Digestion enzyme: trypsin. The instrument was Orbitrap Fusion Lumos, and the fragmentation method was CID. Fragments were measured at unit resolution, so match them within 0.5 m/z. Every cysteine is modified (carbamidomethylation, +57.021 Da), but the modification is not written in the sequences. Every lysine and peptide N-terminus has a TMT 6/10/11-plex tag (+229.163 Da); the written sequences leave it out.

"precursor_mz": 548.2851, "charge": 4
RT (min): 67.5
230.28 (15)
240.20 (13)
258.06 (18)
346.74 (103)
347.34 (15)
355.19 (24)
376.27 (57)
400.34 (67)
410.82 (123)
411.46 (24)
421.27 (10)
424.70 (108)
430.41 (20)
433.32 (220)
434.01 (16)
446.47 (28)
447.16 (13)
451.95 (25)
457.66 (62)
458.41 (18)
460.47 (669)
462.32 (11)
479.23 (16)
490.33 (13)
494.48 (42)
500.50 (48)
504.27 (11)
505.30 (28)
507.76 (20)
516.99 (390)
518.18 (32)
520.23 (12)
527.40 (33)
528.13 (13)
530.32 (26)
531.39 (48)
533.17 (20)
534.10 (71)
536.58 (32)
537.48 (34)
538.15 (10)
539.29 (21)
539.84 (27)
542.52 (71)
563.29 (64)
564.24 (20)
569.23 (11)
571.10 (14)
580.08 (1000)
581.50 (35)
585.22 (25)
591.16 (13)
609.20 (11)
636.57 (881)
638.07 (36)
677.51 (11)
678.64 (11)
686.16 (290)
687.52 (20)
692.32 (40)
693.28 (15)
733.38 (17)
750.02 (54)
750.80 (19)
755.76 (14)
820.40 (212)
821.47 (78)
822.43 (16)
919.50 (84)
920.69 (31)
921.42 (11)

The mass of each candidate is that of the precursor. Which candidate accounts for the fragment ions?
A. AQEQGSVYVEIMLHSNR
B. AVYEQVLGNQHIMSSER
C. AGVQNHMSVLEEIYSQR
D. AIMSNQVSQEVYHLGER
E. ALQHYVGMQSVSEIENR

AVYEQVLGNQHIMSSER, option B.

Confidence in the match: 0.99
Ion assignments: 580.08 = y10^2+ | 636.57 = y11^2+ | 424.70 = y11^3+ | 686.16 = y12^2+ | 750.02 = y13^2+ | 400.34 = b2 | 563.29 = b3 | 692.32 = b4 | 346.74 = b4^2+ | 820.40 = b5 | 410.82 = b5^2+ | 919.50 = b6 | 460.47 = b6^2+ | 516.99 = b7^2+ | 564.24 = b3 13C | 693.28 = b4 13C | 821.47 = b5 13C | 920.69 = b6 13C